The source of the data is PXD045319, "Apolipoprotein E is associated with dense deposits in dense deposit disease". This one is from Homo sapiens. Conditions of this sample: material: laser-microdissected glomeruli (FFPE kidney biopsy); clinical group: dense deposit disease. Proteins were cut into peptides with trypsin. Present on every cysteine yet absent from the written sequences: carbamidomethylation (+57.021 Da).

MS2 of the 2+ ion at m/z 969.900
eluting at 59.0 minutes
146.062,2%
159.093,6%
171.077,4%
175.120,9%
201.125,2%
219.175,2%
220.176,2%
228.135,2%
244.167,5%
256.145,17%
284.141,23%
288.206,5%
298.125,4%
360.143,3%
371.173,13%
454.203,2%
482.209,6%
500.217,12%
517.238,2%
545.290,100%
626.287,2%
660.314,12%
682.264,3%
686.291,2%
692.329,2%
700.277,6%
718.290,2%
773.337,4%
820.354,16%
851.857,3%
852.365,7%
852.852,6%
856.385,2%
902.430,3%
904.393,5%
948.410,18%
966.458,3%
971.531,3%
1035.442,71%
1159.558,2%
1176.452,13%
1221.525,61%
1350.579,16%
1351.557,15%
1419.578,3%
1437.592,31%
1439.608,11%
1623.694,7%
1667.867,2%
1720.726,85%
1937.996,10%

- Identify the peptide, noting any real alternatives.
  MSPWSEWSQCDPCLR
Conf.: 0.99
Other candidates: none

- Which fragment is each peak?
  175.120 y1 +R, 288.206 y2 +L, 545.290 y4 +PC, 660.314 y5 +D, 820.354 y6 +C, 948.410 y7 +Q, 1035.442 y8 +S, 1221.525 y9 +W, 1350.579 y10 +E, 1437.592 y11 +S, 1623.694 y12 +W, 1720.726 y13 +P, 904.393 y14^2 +S, 718.290 b6, 1419.578 y11-18, 851.857 y13-18^2, 852.365 y13-17^2, 298.125 b3-18, 700.277 b6-18, 256.145 internal-PW-28, 284.141 internal-PW, 371.173 internal-SPW, 500.217 internal-PWSE, 773.337 internal-PWSEWS, 159.093 imm W

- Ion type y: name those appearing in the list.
  y1, y2, y4, y5, y6, y7, y8, y9, y10, y11, y12, y13 and y14.